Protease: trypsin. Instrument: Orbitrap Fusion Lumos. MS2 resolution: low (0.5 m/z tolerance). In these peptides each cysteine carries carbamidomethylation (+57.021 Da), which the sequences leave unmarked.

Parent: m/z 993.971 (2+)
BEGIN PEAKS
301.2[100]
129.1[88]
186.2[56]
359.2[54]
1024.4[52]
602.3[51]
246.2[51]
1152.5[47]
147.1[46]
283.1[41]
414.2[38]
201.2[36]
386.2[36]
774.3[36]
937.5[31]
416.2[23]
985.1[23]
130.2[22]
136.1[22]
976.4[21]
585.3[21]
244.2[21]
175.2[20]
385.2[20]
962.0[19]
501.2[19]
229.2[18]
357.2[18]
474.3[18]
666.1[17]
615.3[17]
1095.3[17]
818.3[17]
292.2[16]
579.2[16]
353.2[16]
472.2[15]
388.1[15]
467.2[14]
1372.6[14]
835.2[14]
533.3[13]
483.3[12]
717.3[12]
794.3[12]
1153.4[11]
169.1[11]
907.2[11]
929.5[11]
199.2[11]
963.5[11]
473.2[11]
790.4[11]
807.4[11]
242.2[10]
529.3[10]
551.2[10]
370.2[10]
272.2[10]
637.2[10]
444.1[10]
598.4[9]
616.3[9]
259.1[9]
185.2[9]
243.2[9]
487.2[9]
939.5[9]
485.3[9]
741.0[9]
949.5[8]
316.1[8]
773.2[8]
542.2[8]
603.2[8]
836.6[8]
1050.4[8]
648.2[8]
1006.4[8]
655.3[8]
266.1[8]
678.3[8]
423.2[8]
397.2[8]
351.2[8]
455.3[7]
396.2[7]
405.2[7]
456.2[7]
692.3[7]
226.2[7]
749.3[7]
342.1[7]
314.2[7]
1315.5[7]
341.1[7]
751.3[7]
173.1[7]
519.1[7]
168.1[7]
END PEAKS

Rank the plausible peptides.
GKDISNGYGASYGDQDIVK
Chance of being right: 99%

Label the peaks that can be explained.
129.1 (y1-H2O) | 136.1 (Imm-Y) | 147.1 (y1) | 168.1 (b2-H2O) | 169.1 (b2-NH3) | 186.2 (b2) | 246.2 (y2) | 283.1 (b3-H2O) | 301.2 (b3) | 341.1 (y3-H2O) | 342.1 (y3-NH3) | 359.2 (y3) | 386.2 (a4) | 396.2 (b4-H2O) | 397.2 (b4-NH3) | 414.2 (b4) | 474.3 (y4) | 483.3 (b5-H2O) | 501.2 (b5) | 585.3 (y5-NH3) | 602.3 (y5) | 603.2 (y5+i) | 615.3 (b6) | 655.3 (b7-NH3) | 717.3 (y6) | 774.3 (y7) | 807.4 (a8) | 818.3 (b8-NH3) | 835.2 (b8) | 937.5 (y8) | 963.5 (b10) | 985.1 (parent-H2O^2) | 1006.4 (y9-H2O) | 1024.4 (y9) | 1050.4 (b11) | 1095.3 (y10) | 1152.5 (y11) | 1153.4 (y11+i) | 1315.5 (y12) | 1372.6 (y13)